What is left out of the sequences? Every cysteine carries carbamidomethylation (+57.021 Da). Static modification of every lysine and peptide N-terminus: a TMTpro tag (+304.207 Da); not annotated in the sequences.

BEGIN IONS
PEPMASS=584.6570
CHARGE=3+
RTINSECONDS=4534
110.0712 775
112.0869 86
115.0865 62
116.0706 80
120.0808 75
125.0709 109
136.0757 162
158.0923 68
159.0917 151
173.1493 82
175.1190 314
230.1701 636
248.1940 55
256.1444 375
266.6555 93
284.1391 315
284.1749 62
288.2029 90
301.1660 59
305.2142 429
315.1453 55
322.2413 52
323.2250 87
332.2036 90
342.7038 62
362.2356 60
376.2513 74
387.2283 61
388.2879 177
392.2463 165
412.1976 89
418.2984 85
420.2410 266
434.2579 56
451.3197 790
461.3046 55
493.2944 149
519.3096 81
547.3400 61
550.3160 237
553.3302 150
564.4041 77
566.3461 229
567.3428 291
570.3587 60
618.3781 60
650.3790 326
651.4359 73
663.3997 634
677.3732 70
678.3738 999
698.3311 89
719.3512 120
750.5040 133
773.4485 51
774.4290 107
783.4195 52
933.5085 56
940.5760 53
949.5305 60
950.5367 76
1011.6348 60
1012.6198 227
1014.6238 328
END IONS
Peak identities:
ion	m/z
immonium W	159.0917
cleaved tag	305.2142
y3(2+)	332.2036
y4-H2O(2+)	387.2283
b1	392.2463
internal QPW	412.1976
y1	451.3197
b2	493.2944
b3	550.3160
y2	566.3461
a4	650.3790
y3	663.3997
b4	678.3738
y4-H2O	773.4485
y4-NH3	774.4290
Candidate: STGQPWQPDK 99%
PTMs: only the fixed ones | Calculated mass: 1750.9499 Da | Bond coverage: 7 of 9 | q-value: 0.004 | From protein: Nesprin-1 (SYNE1, Q8NF91) | Species: Homo sapiens | Order not shown by the fragments: P5-Q7

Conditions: The sample is from Homo sapiens. Protease: trypsin. Fragmentation was carried out by HCD, with Orbitrap Exploris 480 as the instrument.